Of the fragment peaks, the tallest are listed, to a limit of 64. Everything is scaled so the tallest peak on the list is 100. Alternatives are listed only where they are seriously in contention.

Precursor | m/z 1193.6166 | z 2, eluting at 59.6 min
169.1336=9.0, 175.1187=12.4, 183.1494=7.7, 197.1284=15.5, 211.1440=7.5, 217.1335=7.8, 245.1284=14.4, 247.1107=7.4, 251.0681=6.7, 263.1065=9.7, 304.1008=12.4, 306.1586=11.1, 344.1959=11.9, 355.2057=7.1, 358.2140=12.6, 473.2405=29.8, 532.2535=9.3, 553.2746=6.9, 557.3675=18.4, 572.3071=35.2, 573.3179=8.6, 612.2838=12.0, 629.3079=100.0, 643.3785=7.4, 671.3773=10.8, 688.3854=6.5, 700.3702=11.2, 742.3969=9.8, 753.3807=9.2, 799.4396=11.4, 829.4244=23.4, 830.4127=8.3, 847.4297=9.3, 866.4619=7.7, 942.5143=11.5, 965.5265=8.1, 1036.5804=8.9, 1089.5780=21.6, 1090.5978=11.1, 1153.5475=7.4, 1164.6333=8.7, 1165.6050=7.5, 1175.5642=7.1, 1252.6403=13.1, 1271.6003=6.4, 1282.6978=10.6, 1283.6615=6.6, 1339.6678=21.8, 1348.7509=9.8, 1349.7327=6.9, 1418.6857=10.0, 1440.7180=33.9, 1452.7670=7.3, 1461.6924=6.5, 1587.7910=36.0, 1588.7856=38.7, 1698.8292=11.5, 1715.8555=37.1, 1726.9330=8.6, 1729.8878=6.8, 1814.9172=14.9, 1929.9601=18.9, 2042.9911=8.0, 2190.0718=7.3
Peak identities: {"169.1336": "a2", "175.1187": "y1", "183.1494": "int(LP-CO)", "197.1284": "b2", "211.1440": "int(LP)", "217.1335": "int(PF-CO)", "245.1284": "int(PF)", "306.1586": "y2", "344.1959": "b3", "358.2140": "int(PFL)", "473.2405": "int(PFLD)", "532.2535": "y4", "572.3071": "b5", "612.2838": "y5-NH3", "629.3079": "y5", "643.3785": "a6", "671.3773": "b6", "700.3702": "int(PFLDVQ)", "742.3969": "y6", "799.4396": "b7", "829.4244": "y7", "942.5143": "y8", "1089.5780": "y9", "1252.6403": "y10", "1339.6678": "y11", "1440.7180": "y12", "1587.7910": "y13", "1588.7856": "y13 13C", "1698.8292": "y14-NH3", "1715.8555": "y14", "1814.9172": "y15", "1929.9601": "y16", "2190.0718": "y18"}
Candidates, best first:
  VPFLDVQFTSYFLSLPPEMR (0.99)
Modifications: none | Precursor error: +4.5 ppm | Intensity explained: 71%

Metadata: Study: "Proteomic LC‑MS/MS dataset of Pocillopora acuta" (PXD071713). Species of origin: Pocillopora acuta. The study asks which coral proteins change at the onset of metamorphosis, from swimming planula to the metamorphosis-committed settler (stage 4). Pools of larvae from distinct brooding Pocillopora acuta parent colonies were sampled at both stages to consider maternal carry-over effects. The proteins underwent trypsin digestion. Spectra were recorded on Q Exactive HF using HCD fragmentation.